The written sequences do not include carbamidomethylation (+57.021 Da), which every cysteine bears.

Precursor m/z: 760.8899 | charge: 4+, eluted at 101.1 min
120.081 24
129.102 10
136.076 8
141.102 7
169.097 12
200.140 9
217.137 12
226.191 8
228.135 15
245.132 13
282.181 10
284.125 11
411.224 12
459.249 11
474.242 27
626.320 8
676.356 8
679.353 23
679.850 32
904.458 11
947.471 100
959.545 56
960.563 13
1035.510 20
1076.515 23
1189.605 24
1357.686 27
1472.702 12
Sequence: EEDVKTENIGLLNLDPALEPYLDHFR (prob. 0.60); else anything else (prob. 0.40)
Observed mass: 3039.530 Da
Peaks accounted for: 120.081 F immonium, 136.076 Y immonium, 141.102 int PA-CO, 169.097 int PA, 200.140 int NI-CO, 228.135 int NI, 282.181 int PAL, 284.125 int DPA, 411.224 int PALE, 459.249 y3, 474.242 y7++, 679.353 y11++, 679.850 y11++ 13C, 947.471 y7, 1076.515 y8, 1189.605 y9, 1357.686 y11, 1472.702 y12

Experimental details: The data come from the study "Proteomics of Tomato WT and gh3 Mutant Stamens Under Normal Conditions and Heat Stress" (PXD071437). Sample species: Solanum lycopersicum. The digest was prepared with trypsin. Recorded on Q Exactive.